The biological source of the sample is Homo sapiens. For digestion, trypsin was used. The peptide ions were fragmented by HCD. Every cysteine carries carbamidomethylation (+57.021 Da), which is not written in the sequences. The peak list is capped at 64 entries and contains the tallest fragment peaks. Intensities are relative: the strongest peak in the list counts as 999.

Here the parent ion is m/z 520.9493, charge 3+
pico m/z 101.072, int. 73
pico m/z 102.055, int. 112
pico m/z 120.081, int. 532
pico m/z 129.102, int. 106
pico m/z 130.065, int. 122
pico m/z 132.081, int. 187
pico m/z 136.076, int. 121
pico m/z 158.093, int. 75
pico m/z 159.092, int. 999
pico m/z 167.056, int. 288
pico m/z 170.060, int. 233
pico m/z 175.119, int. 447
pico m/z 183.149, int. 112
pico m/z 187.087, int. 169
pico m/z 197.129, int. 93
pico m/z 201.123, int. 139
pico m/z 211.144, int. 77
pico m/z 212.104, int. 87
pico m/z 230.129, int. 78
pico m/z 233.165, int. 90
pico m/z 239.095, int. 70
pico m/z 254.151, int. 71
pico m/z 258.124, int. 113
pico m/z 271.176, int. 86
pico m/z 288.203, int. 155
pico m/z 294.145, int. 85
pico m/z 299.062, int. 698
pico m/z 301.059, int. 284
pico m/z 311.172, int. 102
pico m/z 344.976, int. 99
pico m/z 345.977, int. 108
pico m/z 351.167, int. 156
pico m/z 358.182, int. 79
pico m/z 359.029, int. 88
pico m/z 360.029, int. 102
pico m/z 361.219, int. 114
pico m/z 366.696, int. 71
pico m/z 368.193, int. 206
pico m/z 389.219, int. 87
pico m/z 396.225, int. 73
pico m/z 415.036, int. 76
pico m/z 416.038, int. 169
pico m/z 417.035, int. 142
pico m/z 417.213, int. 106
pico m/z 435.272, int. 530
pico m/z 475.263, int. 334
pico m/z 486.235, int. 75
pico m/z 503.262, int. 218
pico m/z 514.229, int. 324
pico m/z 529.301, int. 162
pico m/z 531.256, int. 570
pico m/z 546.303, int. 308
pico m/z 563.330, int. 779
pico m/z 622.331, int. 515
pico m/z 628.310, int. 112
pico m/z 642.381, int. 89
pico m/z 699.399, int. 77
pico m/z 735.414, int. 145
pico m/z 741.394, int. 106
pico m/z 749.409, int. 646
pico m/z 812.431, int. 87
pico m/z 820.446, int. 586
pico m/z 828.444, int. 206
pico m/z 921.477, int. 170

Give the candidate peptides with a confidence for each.
NPVGYPLAWQFLR
Estimated confidence: almost certain, 99%

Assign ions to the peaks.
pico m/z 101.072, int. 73 Q immonium
pico m/z 102.055, int. 112 n/a
pico m/z 120.081, int. 532 F immonium
pico m/z 129.102, int. 106 n/a
pico m/z 130.065, int. 122 n/a
pico m/z 132.081, int. 187 n/a
pico m/z 136.076, int. 121 Y immonium
pico m/z 158.093, int. 75 y1-NH3
pico m/z 159.092, int. 999 W immonium
pico m/z 167.056, int. 288 n/a
pico m/z 170.060, int. 233 n/a
pico m/z 175.119, int. 447 y1
pico m/z 183.149, int. 112 PL-CO internal
pico m/z 187.087, int. 169 n/a
pico m/z 197.129, int. 93 PV internal
pico m/z 201.123, int. 139 n/a
pico m/z 211.144, int. 77 PL internal
pico m/z 212.104, int. 87 b2
pico m/z 230.129, int. 78 AW-CO internal
pico m/z 233.165, int. 90 n/a
pico m/z 239.095, int. 70 n/a
pico m/z 254.151, int. 71 PVG internal
pico m/z 258.124, int. 113 AW internal
pico m/z 271.176, int. 86 y2-NH3
pico m/z 288.203, int. 155 y2
pico m/z 294.145, int. 85 b3-NH3
pico m/z 299.062, int. 698 n/a
pico m/z 301.059, int. 284 n/a
pico m/z 311.172, int. 102 b3
pico m/z 344.976, int. 99 n/a
pico m/z 345.977, int. 108 n/a
pico m/z 351.167, int. 156 b4-NH3
pico m/z 358.182, int. 79 n/a
pico m/z 359.029, int. 88 n/a
pico m/z 360.029, int. 102 n/a
pico m/z 361.219, int. 114 n/a
pico m/z 366.696, int. 71 y5-NH3(2+)
pico m/z 368.193, int. 206 b4
pico m/z 389.219, int. 87 QFL internal
pico m/z 396.225, int. 73 n/a
pico m/z 415.036, int. 76 n/a
pico m/z 416.038, int. 169 n/a
pico m/z 417.035, int. 142 n/a
pico m/z 417.213, int. 106 PVGY internal
pico m/z 435.272, int. 530 y3
pico m/z 475.263, int. 334 n/a
pico m/z 486.235, int. 75 n/a
pico m/z 503.262, int. 218 a5
pico m/z 514.229, int. 324 b5-NH3
pico m/z 529.301, int. 162 n/a
pico m/z 531.256, int. 570 b5
pico m/z 546.303, int. 308 y4-NH3
pico m/z 563.330, int. 779 y4
pico m/z 622.331, int. 515 n/a
pico m/z 628.310, int. 112 b6
pico m/z 642.381, int. 89 n/a
pico m/z 699.399, int. 77 n/a
pico m/z 735.414, int. 145 n/a
pico m/z 741.394, int. 106 b7
pico m/z 749.409, int. 646 y5
pico m/z 812.431, int. 87 b8
pico m/z 820.446, int. 586 y6
pico m/z 828.444, int. 206 n/a
pico m/z 921.477, int. 170 n/a

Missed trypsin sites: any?
Missed sites: 0.

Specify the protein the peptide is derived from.
Endoplasmic reticulum aminopeptidase 1 (ERAP1, Q9NZ08), residues 842 to 854.

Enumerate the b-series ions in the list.
b2, b3, b4, b5, b6, b7 and b8.